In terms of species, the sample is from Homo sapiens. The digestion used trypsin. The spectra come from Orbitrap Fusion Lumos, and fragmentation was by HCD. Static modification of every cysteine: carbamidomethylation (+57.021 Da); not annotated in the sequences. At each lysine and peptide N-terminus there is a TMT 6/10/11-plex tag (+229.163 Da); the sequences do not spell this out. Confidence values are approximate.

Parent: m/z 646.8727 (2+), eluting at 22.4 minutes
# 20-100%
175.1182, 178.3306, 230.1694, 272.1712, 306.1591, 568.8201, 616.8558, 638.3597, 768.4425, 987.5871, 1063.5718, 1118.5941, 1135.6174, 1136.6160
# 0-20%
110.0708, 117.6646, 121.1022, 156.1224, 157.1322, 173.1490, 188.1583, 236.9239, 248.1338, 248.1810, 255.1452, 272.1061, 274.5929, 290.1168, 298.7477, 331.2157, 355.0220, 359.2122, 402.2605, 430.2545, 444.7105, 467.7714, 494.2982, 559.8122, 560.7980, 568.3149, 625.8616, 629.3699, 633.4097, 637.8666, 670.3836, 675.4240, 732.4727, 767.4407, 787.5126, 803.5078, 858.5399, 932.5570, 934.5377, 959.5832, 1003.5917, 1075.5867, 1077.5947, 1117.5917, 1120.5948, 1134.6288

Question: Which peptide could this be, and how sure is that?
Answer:
- EAKAEMR, probability 95%

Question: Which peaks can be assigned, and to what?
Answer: 638.3597: parent-NH3(2+); 306.1591: y2; 230.1694: whole tag; 987.5871: b5; 175.1182: y1; 934.5377: y6; 494.2982: b5(2+); 637.8666: parent-H2O(2+); 467.7714: y6(2+); 559.8122: b6(2+); 858.5399: b4; 359.2122: b1; 787.5126: b3; 331.2157: a1; 402.2605: a2; 430.2545: b2

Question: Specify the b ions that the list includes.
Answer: b1, b2, b3, b4, b5 and b6.

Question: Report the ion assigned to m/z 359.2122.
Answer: The signal at m/z 359.2122 is annotated b1: the first residue (E), charge 1+.

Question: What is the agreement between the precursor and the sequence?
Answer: m/z (calc) = 646.8735; error = -1.2 ppm.

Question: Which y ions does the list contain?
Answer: y1, y2 and y6.